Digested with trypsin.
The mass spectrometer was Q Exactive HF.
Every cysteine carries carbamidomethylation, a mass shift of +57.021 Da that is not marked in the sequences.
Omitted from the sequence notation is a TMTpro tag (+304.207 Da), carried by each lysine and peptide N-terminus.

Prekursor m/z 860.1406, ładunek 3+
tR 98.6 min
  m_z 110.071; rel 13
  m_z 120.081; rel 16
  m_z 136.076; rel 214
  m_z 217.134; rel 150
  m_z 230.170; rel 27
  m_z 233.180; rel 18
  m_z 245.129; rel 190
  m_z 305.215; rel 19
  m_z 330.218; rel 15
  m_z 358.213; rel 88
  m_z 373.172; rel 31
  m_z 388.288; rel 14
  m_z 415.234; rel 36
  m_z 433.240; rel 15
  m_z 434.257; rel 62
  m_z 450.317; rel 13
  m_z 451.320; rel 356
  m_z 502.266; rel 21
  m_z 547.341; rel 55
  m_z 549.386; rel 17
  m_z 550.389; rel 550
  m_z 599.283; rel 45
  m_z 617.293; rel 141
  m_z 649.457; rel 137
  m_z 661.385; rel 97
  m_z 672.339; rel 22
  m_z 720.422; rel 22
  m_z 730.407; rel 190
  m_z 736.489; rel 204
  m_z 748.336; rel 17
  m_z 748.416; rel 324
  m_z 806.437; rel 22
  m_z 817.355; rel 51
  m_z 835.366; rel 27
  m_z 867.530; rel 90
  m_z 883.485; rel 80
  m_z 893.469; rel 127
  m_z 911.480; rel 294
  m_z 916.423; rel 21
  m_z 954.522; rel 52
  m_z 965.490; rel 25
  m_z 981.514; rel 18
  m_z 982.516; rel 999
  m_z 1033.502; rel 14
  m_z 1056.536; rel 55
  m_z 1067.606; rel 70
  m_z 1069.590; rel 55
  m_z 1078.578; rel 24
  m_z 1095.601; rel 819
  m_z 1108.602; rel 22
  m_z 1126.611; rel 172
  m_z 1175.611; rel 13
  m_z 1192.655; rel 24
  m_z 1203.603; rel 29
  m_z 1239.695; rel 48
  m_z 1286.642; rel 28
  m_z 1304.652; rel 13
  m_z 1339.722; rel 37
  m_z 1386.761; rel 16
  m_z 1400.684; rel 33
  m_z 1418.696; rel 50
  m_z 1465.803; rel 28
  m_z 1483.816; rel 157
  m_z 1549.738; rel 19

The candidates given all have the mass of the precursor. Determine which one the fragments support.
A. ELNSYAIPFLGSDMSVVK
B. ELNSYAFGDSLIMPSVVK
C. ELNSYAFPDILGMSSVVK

Answer: A, ELNSYAIPFLGSDMSVVK. Ion types: b and y; matched: 19 for A, 10 for B and 10 for C.

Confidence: confident, 99%
Fragment matches: 120.081 -> Imm-F, 136.076 -> Imm-Y, 217.134 -> int PF-CO, 245.129 -> int PF, 305.215 -> cleaved tag, 358.213 -> int IPF, 373.172 -> int LGSD, 415.234 -> int PFLG, 434.257 -> b1, 451.320 -> y1, 502.266 -> int PFLGS, 547.341 -> b2, 550.389 -> y2, 617.293 -> int PFLGSD, 649.457 -> y3, 661.385 -> b3, 720.422 -> a4, 730.407 -> b4-H2O, 736.489 -> y4, 748.416 -> b4, 867.530 -> y5, 883.485 -> a5, 893.469 -> b5-H2O, 911.480 -> b5, 954.522 -> a6, 965.490 -> b6-NH3, 982.516 -> b6, 1067.606 -> a7, 1069.590 -> y7, 1078.578 -> b7-NH3, 1095.601 -> b7, 1108.602 -> y8-H2O, 1126.611 -> y8, 1192.655 -> b8, 1239.695 -> y9, 1339.722 -> b9, 1386.761 -> y10, 1465.803 -> y11-H2O, 1483.816 -> y11